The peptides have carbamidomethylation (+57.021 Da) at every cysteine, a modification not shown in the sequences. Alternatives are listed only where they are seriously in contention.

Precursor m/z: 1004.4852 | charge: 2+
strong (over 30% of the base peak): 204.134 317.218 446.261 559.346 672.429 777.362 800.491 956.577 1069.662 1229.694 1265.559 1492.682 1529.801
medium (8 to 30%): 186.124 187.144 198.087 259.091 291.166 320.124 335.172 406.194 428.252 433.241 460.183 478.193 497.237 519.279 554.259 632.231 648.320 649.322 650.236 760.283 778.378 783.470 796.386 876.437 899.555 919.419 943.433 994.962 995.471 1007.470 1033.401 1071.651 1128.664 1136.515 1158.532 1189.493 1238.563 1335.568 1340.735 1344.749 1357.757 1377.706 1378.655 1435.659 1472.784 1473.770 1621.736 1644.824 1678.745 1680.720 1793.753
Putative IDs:
  GTGFDGDQCLGVQLLELGK picked at isotope +1 [strong]
Chemical formula: C86H139N23O30S
Bonds covered: 14 of 18
From protein: WD repeat and HMG-box DNA-binding protein 1 (WDHD1, O75717)
Location: 590-608
Order not fixed by the main ion series: G1-F4, G18-K19
Explained peaks: 186.124 [y2-H2O], 198.087 [b3-H2O], 204.134 [y2], 317.218 [y3], 320.124 [internal-GFD], 428.252 [y4-H2O], 446.261 [y4], 460.183 [b5-H2O], 478.193 [b5], 559.346 [y5], 632.231 [b7-H2O], 650.236 [b7], 672.429 [y6], 760.283 [b8-H2O], 800.491 [y7], 899.555 [y8], 956.577 [y9], 1033.401 [b10-H2O], 1069.662 [y10], 1189.493 [b12-H2O], 1229.694 [y11], 1335.568 [b13], 1340.735 [y12-NH3], 1357.757 [y12], 1472.784 [y13], 1529.801 [y14], 1644.824 [y15]

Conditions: Organism: Homo sapiens. Sample details: run type: fraction series; material: cell lysate tryptic digest; method: 2D SCX-RP UHPLC-MS/MS, long gradients; fraction: SCX 10 mM salt step. The sample was digested using trypsin. Fragment ions were generated by HCD.